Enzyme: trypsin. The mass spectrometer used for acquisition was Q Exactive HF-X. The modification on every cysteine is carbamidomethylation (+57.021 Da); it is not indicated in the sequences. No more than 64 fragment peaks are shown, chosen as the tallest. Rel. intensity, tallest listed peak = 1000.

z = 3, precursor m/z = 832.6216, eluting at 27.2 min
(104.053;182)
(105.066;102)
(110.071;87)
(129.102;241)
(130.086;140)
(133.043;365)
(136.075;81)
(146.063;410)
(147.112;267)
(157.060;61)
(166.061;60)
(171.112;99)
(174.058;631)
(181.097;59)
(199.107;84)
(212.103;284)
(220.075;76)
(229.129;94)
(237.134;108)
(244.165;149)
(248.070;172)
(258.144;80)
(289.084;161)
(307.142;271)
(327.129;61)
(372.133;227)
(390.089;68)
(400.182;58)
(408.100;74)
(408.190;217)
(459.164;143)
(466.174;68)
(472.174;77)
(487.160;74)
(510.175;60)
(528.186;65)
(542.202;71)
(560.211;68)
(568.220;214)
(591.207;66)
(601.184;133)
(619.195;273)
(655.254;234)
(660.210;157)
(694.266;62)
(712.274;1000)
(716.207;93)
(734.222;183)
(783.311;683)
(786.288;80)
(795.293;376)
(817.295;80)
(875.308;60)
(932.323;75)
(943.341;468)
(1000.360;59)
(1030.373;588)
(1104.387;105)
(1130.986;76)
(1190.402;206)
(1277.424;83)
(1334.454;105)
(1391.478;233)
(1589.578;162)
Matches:
* (+42.01)-MDPNCSCPTGGSCSCAGSCTCK | very high, 99%
Elemental formula: C90H146N30O39S7
Monoisotopic mass: 2494.8408 Da
Assigned peaks:
  712.274 y6+
  783.311 y7+
  174.058 b1+
  1030.373 y9+
  943.341 y8+
  146.063 a1+
  795.293 y15++
  133.043 immonium C(cam)
  212.103 internal PN
  619.195 internal PNCSC
  307.142 y2+
  147.112 y1+
  129.102 y1-H2O+
  655.254 y5+
  1391.478 y13+
  372.133 internal PNC
  408.190 y3+
  568.220 y4+
  1190.402 y10+
  104.053 immonium M
  248.070 internal CS
  1589.578 y15+
  289.084 b2+
  660.210 b5+
  459.164 internal PNCS
  130.086 y1-NH3+
  1334.454 y12+
  1104.387 y20++
  171.112 internal PT-CO
  199.107 internal PT
  1277.424 y11+
  786.288 y15-H2O++
  472.174 y8++
  220.075 internal CS-CO
  487.160 internal DPNC
  408.100 internal CSC
  390.089 internal CSC-H2O
  560.211 internal PTGGSC
  694.266 y6-H2O+
  327.129 internal DPN
  875.308 y16++
  181.097 internal PT-H2O
  400.182 internal PTGGS